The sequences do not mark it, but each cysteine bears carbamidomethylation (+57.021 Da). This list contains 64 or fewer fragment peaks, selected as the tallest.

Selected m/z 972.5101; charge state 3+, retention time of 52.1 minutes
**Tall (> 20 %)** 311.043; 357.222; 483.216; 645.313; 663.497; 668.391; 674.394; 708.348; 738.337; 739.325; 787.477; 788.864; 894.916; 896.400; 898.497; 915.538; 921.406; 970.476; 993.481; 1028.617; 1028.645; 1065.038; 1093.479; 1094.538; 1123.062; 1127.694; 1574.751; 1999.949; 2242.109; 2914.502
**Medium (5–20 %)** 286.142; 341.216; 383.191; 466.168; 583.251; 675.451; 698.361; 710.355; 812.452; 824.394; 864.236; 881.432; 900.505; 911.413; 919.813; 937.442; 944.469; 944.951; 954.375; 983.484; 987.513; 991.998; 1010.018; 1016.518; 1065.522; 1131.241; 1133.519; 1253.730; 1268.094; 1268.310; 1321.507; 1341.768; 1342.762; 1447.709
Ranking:
#1 TDVHEPSQAQPVADVVDVIQLPAFLAR | fairly high, 90%
Share of listed intensity explained: 49% | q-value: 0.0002 | Observed mass: 2914.508 Da | Termini: one end was not made by the enzyme | Residues the ladder does not order: T1-A9, P11-V12, A13-D14, V16-D17, P22-R27
Annotated peaks:
* 674.394 = y6
* 787.477 = y7
* 915.538 = y8
* 1028.617 = y9
* 1127.694 = y10
* 1341.768 = y12
* 483.216 = b9(2+)
* 1093.479 = b10
* 645.313 = b12(2+)
* 738.337 = b14(2+)
* 1574.751 = b15
* 894.916 = b17(2+)
* 944.469 = b18(2+)
* 1065.038 = b20(2+)
* 2242.109 = b21
* 898.497 = y8-NH3
* 991.998 = b19-H2O(2+)
* 341.216 = internal-VIQ
* 383.191 = internal-PVAD
* 1342.762 = y12 iso1

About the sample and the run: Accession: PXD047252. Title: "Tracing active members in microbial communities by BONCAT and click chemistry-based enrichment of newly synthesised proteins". Species in the dataset: Saccharomyces cerevisiae and Escherichia coli str. K-12 substr. W3110. Enzyme used for proteolysis: trypsin. Data were collected on Bruker Daltonics timsTOF series.